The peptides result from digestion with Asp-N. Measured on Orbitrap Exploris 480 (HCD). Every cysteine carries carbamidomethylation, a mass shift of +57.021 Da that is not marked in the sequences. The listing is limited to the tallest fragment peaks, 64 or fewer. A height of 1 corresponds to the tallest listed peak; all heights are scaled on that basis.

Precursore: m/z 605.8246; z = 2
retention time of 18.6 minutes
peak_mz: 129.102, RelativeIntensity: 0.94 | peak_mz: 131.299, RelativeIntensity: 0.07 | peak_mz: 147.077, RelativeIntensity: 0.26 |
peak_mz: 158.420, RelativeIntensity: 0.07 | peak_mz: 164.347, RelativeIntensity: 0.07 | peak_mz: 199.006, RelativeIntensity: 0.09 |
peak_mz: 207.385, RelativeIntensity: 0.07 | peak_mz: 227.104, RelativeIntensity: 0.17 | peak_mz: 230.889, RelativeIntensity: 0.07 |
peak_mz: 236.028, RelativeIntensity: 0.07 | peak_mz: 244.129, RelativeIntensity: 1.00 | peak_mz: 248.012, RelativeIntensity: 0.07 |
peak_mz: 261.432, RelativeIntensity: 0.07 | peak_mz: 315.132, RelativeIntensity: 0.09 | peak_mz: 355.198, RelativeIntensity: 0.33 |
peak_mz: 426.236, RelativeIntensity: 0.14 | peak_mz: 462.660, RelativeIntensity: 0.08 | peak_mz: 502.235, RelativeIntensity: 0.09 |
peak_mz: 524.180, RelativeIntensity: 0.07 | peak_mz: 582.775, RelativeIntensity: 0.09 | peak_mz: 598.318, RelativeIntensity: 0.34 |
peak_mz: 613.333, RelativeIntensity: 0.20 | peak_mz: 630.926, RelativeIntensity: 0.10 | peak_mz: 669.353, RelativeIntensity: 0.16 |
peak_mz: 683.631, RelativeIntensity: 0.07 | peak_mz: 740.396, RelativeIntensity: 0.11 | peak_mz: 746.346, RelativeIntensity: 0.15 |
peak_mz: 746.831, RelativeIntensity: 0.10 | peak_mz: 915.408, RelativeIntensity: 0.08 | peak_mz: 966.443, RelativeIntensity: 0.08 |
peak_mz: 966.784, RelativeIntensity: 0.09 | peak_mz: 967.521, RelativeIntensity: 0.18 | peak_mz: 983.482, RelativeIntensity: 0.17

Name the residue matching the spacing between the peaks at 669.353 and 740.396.
Difference 71.043, in line with alanine (A) (residue mass 71.037).

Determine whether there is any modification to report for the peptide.
Negative.

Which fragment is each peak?
m/z 147.077: y1+ +Q
m/z 244.129: y2+ +P
m/z 598.318: y5+ +PEK
m/z 669.353: y6+ +A
m/z 740.396: y7+ +A
m/z 983.482: y9+ +NE
m/z 613.333: b6+
m/z 967.521: b9+ +PEK
m/z 227.104: y2-NH3+
m/z 355.198: y3-NH3+
m/z 315.132: internal NEA
m/z 426.236: internal APEK

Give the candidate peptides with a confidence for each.
KVNEAAPEKPQ [firm]

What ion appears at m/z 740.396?
m/z 740.396 is identified as y7+, representing the last 7 residues (AAPEKPQ), charge 1+.

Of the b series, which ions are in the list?
b6 and b9.

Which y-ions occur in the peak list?
y1, y2, y5, y6, y7 and y9.